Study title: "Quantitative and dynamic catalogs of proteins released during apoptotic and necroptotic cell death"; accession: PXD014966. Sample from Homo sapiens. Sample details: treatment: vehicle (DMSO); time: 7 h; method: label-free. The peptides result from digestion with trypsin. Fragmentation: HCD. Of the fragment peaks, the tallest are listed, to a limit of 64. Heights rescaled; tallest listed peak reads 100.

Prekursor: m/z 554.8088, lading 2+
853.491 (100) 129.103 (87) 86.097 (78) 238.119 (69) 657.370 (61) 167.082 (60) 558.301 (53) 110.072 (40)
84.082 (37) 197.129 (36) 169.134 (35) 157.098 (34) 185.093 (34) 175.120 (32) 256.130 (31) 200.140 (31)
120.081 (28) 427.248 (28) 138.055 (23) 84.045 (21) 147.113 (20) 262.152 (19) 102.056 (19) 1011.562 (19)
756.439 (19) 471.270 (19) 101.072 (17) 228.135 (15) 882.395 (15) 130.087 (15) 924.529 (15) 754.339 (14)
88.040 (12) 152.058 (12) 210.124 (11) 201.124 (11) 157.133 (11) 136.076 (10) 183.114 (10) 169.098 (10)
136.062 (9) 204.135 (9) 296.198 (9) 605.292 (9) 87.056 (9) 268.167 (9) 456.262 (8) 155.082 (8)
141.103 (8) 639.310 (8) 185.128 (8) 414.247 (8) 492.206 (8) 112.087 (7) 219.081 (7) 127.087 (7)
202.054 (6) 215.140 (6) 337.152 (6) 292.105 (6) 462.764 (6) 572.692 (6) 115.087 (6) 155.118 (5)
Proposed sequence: PSAPVVSGPAAR (confident, 99%)
Mods: none; Monoisotopic mass: 1107.6037 Da; Precursor mass error: -0.5 ppm; Neutral mass: 1107.603 Da; Order not shown by the fragments: P9-A11
Ion assignments: 853.491 y9; 238.119 b3-18; 657.370 y7; 167.082 b2-18; 558.301 y6; 197.129 internal PV; 169.134 internal PV-28; 157.098 a2; 185.093 b2; 175.120 y1; 256.130 b3; 427.248 y9^2+; 1011.562 y11; 756.439 y8; 471.270 y5; 228.135 a3; 924.529 y10; 169.098 internal AP; 296.198 internal PVV; 268.167 internal APV; 155.082 internal GP; 141.103 internal AP-28; 414.247 y4; 112.087 imm R-17; 127.087 internal GP-28; 462.764 y10^2+